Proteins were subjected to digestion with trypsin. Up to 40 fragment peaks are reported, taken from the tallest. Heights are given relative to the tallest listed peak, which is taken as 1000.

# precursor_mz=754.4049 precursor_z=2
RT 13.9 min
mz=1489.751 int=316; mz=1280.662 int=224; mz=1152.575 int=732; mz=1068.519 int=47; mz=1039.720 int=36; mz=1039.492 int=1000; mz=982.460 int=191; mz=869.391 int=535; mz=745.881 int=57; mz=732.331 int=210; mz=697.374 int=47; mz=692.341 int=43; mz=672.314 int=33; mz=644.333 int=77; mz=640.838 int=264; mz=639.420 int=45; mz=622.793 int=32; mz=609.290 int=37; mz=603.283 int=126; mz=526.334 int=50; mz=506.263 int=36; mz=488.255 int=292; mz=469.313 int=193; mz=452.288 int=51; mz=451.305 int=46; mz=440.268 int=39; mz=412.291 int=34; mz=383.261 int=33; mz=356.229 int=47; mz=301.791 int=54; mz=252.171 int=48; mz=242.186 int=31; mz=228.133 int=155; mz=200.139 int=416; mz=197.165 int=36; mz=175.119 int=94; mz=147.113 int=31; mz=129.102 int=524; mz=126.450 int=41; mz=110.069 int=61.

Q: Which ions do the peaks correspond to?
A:
1039.49  y9
1152.58  y10
869.39  y7
200.14  a2
488.26  y4
640.84  y11²⁺
1280.66  y11
732.33  y6
469.31  b4
982.46  y8
228.13  b2
603.28  y5
175.12  y1
110.07  Imm-H
745.88  p-NH3²⁺
452.29  b4-NH3
526.33  b5
356.23  b3
697.37  y12²⁺
451.31  b4-H2O
639.42  b6
412.29  int. IKLG
242.19  int. IK

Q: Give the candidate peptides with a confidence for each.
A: NIKLGIHEDAQNR
Reliability: 99%

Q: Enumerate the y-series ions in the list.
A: y1, y4, y5, y6, y7, y8, y9, y10, y11 and y12.